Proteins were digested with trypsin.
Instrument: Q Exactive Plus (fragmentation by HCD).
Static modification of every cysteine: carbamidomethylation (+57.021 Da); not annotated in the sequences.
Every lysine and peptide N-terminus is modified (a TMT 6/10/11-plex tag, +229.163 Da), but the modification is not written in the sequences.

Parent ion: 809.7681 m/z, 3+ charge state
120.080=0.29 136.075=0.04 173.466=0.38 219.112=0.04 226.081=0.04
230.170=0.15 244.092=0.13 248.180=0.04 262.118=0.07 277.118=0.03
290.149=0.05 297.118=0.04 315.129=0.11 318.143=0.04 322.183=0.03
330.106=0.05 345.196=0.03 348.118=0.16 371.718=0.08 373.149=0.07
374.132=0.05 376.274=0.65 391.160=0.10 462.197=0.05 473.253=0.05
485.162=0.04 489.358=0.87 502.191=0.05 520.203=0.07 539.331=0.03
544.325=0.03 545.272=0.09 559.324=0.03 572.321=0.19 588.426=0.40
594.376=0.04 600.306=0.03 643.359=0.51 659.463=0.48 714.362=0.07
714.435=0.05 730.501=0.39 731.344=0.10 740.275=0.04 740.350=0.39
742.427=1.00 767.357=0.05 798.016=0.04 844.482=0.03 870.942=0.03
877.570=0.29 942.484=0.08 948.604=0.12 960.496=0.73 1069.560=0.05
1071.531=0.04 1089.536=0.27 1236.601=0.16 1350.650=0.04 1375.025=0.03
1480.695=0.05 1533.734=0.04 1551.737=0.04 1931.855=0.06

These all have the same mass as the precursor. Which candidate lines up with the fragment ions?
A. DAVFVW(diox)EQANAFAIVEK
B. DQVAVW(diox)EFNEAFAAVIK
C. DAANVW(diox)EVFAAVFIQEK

Select B (DQVAVW(diox)EFNEAFAAVIK). The counts of b and y ions that match are 3 for A, 17 for B and 2 for C.

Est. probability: 0.90
Matched peaks: {"y1": 376.27, "y2": 489.36, "y3": 588.43, "y4": 659.46, "y5": 730.50, "y6": 877.57, "y7": 948.60, "y8^2": 539.33, "b1": 345.20, "b2": 473.25, "b3": 572.32, "b4": 643.36, "b5": 742.43, "b6": 960.50, "b7": 1089.54, "b8": 1236.60, "b9": 1350.65, "b6-H2O": 942.48, "b7-H2O": 1071.53, "a3": 544.33, "a5": 714.44, "int. AF": 219.11, "int. NE-H2O": 226.08, "int. NE": 244.09, "int. FN": 262.12, "int. EF": 277.12, "int. AFA": 290.15, "int. NEA-H2O": 297.12, "int. NEA": 315.13, "int. VW(diox)": 318.14, "int. W(diox)E-H2O": 330.11, "int. W(diox)E": 348.12, "int. EFN-H2O": 373.15, "int. EFN": 391.16, "int. FNEA": 462.20, "int. EFNE": 520.20, "imm F": 120.08, "tag ion": 230.17}